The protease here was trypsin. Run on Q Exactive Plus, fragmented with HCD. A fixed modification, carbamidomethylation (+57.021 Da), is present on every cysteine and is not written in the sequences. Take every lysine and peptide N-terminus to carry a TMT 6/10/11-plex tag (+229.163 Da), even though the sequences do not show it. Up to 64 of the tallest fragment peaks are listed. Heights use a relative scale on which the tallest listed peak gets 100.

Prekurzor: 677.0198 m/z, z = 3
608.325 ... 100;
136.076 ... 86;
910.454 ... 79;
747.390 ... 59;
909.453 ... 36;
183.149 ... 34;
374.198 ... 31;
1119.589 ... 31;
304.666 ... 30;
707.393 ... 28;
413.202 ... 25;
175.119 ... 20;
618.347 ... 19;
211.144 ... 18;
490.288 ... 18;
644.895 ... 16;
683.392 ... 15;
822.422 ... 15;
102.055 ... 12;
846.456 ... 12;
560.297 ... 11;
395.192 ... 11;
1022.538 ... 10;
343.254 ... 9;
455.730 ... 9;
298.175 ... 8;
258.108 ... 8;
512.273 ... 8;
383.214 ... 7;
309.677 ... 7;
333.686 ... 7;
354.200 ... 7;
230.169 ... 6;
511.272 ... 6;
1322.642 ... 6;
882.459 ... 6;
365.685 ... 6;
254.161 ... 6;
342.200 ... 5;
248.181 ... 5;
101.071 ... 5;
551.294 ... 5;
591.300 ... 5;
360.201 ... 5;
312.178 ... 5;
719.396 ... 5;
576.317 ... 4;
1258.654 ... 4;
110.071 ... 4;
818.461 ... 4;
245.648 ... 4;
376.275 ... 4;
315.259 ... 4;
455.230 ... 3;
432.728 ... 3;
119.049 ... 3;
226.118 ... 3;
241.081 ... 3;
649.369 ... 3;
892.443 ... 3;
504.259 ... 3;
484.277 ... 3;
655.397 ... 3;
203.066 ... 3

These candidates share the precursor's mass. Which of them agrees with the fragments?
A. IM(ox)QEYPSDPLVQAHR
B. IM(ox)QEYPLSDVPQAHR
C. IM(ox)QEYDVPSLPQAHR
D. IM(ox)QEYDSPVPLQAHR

B - IM(ox)QEYPLSDVPQAHR. Tally of matched b and y ions: 12 for A, 20 for B, 13 for C and 11 for D.

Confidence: 0.99
Explained peaks: y5 (608.325); imm(Y) (136.076); b5 (910.454); b4 (747.390); y8 (909.453); internal PL-CO (183.149); y10 (1119.589); y5++ (304.666); y6 (707.393); internal PLSD (413.202); y1 (175.119); b3 (618.347); internal PL (211.144); b2 (490.288); b4-CH4SO (683.392); y7 (822.422); imm(E) (102.055); b5-CH4SO (846.456); y10++ (560.297); y9 (1022.538); b1 (343.254); internal PLS (298.175); internal QE (258.108); internal PLSDV (512.273); y3 (383.214); y6++ (354.200); cleaved tag (230.169); y4 (511.272); b9 (1322.642); a5 (882.459); imm(Q) (101.071); y10-H2O++ (551.294); y5-NH3 (591.300); y2 (312.178); a4 (719.396); b9-CH4SO (1258.654); imm(H) (110.071); a1 (315.259); y8++ (455.230); internal PQ (226.118); b5-H2O (892.443); internal SD (203.066)